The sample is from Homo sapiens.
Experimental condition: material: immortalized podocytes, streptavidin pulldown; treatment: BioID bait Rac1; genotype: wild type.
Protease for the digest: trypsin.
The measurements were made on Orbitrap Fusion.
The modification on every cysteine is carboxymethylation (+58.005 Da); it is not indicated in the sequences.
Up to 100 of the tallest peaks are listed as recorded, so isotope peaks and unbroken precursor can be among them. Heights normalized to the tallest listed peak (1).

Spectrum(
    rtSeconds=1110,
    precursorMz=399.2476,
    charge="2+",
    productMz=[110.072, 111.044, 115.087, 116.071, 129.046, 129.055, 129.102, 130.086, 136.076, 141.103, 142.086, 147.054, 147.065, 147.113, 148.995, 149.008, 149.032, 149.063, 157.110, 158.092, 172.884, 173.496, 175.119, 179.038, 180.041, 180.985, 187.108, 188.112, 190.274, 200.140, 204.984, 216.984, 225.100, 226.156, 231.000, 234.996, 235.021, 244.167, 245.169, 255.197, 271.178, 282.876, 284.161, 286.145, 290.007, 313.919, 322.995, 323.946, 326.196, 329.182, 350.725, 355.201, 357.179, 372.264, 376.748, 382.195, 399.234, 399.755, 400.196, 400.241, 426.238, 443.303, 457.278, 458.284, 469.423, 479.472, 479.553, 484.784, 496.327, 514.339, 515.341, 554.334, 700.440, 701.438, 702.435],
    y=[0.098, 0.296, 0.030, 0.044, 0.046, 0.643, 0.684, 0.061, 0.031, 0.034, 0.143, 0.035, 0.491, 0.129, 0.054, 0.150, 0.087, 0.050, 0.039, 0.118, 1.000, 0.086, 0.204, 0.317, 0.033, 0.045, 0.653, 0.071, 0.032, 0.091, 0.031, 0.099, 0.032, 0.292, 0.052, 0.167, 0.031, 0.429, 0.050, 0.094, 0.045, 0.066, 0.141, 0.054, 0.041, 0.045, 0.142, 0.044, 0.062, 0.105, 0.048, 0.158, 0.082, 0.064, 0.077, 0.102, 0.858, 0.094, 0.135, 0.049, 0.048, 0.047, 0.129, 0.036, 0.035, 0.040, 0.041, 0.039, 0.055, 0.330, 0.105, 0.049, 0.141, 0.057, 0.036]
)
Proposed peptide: KEAPKPK [0.40] or none of these [0.60]
Precursor neutral mass: 796.481 Da
Marked peaks: 147.113 -> y1 +K, 244.167 -> y2 +P, 372.264 -> y3 +K, 329.182 -> b3 +KEA, 426.238 -> b4 +P, 554.334 -> b5 +K, 326.196 -> b6^2 +P, 129.102 -> y1-18, 130.086 -> y1-17, 226.156 -> y2-18, 245.169 -> y2 13C